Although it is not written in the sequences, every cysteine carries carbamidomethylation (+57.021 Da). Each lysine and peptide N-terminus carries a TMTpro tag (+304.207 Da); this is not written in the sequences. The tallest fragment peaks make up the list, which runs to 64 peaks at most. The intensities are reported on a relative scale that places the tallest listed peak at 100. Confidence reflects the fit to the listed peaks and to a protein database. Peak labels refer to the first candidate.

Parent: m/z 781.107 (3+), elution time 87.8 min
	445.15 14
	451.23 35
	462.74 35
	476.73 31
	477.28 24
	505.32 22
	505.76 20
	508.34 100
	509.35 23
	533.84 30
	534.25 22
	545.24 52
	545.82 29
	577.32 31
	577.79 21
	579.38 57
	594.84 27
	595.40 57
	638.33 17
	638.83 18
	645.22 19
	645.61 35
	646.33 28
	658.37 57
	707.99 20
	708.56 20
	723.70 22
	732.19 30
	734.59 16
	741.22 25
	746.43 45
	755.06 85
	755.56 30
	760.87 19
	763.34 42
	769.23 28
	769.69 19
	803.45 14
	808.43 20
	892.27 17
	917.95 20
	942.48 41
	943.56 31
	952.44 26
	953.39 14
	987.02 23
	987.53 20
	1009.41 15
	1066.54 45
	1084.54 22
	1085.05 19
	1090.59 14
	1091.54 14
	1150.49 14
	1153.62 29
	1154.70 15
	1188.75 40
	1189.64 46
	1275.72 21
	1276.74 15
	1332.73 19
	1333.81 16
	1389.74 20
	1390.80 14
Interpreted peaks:
451.23: y1
476.73: y6^2+
505.32: y7^2+
508.34: y2
509.35: y2 M+1
533.84: y8^2+
577.32: y9^2+
579.38: y3
594.84: b8^2+
638.33: b9^2+
708.56: y4
808.43: b13-H2O^2+
917.95: b15^2+
942.48: b6
943.56: b6 M+1
952.44: y6
953.39: y6 M+1
1009.41: y7
1066.54: y8
1153.62: y9
1154.70: y9 M+1
1188.75: b8
1275.72: b9
1276.74: b9 M+1
1332.73: b10
1333.81: b10 M+1
1389.74: b11
1390.80: b11 M+1
Rank 1: LNIPTVFVSGGPM[Oxidation]EAGK
Estimated probability: 99%
Modified residues: oxidation on M13 | Explained intensity: 44% | Organism: Streptomyces formicae | Observed mass: 2340.299 Da | Order not shown by the fragments: L1-V6, F7-V8, P12-M13

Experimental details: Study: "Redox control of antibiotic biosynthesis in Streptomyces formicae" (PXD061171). The sample was taken from Streptomyces formicae. Recorded for this sample: material: whole-cell biomass; medium: SFM agar; time: 5 days growth. The proteins had been digested by trypsin. The spectra come from Orbitrap Eclipse, and fragmentation was by CID. MS2 resolution: low (0.5 m/z tolerance).